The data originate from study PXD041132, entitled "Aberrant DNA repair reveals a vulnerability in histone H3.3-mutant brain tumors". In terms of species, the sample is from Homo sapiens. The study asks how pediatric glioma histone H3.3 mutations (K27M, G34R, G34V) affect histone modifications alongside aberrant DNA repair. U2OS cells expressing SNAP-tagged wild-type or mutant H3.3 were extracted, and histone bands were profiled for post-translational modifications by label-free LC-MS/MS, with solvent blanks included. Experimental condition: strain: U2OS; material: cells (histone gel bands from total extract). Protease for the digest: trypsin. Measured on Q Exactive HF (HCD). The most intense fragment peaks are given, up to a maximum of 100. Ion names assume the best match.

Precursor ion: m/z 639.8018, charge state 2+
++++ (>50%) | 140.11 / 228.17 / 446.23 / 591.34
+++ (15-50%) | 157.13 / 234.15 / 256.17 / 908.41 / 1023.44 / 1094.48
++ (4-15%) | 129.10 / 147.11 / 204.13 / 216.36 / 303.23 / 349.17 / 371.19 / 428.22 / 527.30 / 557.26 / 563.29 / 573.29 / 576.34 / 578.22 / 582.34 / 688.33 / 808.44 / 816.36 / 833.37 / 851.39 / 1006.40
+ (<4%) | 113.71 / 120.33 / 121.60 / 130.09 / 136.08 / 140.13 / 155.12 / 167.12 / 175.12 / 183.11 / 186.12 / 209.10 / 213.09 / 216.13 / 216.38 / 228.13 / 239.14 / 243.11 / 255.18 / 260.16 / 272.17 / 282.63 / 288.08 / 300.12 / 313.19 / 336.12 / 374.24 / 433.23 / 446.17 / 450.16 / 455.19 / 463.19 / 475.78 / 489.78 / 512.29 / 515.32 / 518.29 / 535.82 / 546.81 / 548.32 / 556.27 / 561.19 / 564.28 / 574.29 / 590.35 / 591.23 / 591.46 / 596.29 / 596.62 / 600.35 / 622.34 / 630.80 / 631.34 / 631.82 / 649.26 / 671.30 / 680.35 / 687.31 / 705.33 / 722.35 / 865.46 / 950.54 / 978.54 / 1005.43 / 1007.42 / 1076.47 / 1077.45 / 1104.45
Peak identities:
147.11: y1
234.15: y2
349.17: y3
446.23: y4
574.29: y5
688.33: y6
851.39: y7
908.41: y8
1023.44: y9
1094.48: y10
256.17: b2
371.19: b3
428.22: b4
705.33: b6
129.10: y1-H2O
130.09: y1-NH3
216.13: y2-H2O
556.27: y5-H2O
557.26: y5-NH3
671.30: y6-NH3
1005.43: y9-H2O
1076.47: y10-H2O
1077.45: y10-NH3
239.14: b2-NH3
687.31: b6-H2O
816.36: b7-NH3
157.13: a1
228.17: a2
630.80: parent-H2O++
213.09: internal PD
243.11: internal NQ
300.12: internal PDS
336.12: internal DGY
450.16: internal DGYN
455.19: internal NQPD
136.08: immonium Y
Call: K(+56.03)ADGYNQPDSK (fairly confident)
Precursor mass error: +0.2 ppm | Intensity explained: 54% | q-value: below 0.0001 | Precursor neutral mass: 1277.589 Da